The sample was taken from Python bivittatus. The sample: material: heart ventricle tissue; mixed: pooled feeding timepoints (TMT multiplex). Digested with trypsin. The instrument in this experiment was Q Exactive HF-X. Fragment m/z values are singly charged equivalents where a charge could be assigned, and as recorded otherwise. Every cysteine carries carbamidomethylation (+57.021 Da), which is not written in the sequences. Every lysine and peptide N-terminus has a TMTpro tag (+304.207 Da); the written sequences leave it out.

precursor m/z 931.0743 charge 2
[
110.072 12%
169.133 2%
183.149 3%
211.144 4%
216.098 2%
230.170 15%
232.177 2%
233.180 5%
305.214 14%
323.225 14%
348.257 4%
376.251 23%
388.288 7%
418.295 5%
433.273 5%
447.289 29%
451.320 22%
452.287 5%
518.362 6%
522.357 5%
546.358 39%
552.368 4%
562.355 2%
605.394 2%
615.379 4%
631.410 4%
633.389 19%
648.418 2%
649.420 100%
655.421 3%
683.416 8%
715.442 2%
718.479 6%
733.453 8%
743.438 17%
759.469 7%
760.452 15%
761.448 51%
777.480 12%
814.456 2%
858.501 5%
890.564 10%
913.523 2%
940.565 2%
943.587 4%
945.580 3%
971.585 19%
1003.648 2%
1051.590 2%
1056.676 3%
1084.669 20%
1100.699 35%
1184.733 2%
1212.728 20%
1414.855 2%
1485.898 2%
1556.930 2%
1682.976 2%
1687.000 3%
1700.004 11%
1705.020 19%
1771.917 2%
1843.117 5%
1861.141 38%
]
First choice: AAVSQPLLQPTK, 0.99
Modifications: only the fixed ones
Molecular formula: C72[13C]14H147N17[15N]4O23
Monoisotopic mass: 1860.1330 Da
Precursor error: +0.6 ppm
Protein match: Tyrosine-protein phosphatase non-receptor type 23 (PTPN23, A0A9F5ITU3)
Neutral mass: 1860.134 Da
Residues whose order the peaks leave open: none
Assigned peaks:
[
110.072 12% "unassigned"
169.133 2% "unassigned"
183.149 3% "internal-PL-28"
211.144 4% "internal-PL"
216.098 2% "internal-SQ"
230.170 15% "unassigned"
232.177 2% "unassigned"
233.180 5% "unassigned"
305.214 14% "whole tag"
323.225 14% "unassigned"
348.257 4% "a1"
376.251 23% "b1"
388.288 7% "unassigned"
418.295 5% "unassigned"
433.273 5% "unassigned"
447.289 29% "b2"
451.320 22% "y1"
452.287 5% "internal-QPLL"
518.362 6% "a3"
522.357 5% "unassigned"
546.358 39% "b3"
552.368 4% "y2"
562.355 2% "unassigned"
605.394 2% "a4"
615.379 4% "b4-18"
631.410 4% "y3-18"
633.389 19% "b4"
648.418 2% "unassigned"
649.420 100% "y3"
655.421 3% "unassigned"
683.416 8% "unassigned"
715.442 2% "unassigned"
718.479 6% "unassigned"
733.453 8% "a5"
743.438 17% "unassigned"
759.469 7% "y4-18"
760.452 15% "y4-17"
761.448 51% "b5"
777.480 12% "y4"
814.456 2% "unassigned"
858.501 5% "b6"
890.564 10% "y5"
913.523 2% "unassigned"
940.565 2% "unassigned"
943.587 4% "a7"
945.580 3% "unassigned"
971.585 19% "b7"
1003.648 2% "y6"
1051.590 2% "unassigned"
1056.676 3% "a8"
1084.669 20% "b8"
1100.699 35% "y7"
1184.733 2% "a9"
1212.728 20% "b9"
1414.855 2% "y10"
1485.898 2% "y11"
1556.930 2% "unassigned"
1682.976 2% "unassigned"
1687.000 3% "unassigned"
1700.004 11% "unassigned"
1705.020 19% "unassigned"
1771.917 2% "unassigned"
1843.117 5% "unassigned"
1861.141 38% "p"
]